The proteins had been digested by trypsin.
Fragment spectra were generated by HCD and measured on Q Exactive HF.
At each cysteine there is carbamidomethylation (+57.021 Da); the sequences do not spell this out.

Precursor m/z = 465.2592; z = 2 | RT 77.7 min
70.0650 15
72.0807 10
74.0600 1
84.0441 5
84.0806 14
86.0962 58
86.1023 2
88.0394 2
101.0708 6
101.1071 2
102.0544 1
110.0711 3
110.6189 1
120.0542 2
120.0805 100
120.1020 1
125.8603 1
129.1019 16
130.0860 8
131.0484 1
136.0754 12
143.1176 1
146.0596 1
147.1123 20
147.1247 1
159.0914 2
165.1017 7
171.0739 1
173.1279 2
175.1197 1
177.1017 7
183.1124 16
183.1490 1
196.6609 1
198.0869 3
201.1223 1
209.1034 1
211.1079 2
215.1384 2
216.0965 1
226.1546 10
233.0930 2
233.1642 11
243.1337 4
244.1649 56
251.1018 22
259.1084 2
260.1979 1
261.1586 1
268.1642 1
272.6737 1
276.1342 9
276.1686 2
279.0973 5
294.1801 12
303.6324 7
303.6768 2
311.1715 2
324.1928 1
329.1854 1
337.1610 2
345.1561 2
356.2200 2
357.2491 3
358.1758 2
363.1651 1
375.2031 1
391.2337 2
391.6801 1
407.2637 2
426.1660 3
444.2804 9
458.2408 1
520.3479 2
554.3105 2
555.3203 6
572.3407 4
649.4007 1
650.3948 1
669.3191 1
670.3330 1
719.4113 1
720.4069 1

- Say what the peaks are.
  y1 +K (147.1123), y2 +P (244.1649), y3 +L (357.2491), y4 +S (444.2804), y5 +Q (572.3407), y6 +F (719.4113), b2 +[-17.0265]-QV (211.1079), b3 +F (358.1758), y1-H2O (129.1019), y1-NH3 (130.0860), y2-H2O (226.1546), y5-NH3 (555.3203), b6-NH3 (669.3191), a1 (84.0441), a2 (183.1124), internal SL-CO (173.1279), internal QS-H2O (198.0869), internal SL (201.1223), internal QS (216.0965), internal FQ (276.1342), internal FQS-H2O (345.1561), internal FQS (363.1651), internal VFQ (375.2031), immonium P (70.0650), immonium V (72.0807), immonium K-NH3 (84.0806), immonium L/I (86.0962), immonium Q (101.0708), immonium K (101.1071), immonium F (120.0805)

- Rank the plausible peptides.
  [-17.0265]-QVFQSLPK
Posterior probability: 0.99

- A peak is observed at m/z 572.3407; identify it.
  That peak, m/z 572.3407, is y5: the last 5 residues (QSLPK), charge 1+.

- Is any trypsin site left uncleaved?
  Missed sites: 0.

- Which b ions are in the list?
  b2 and b3.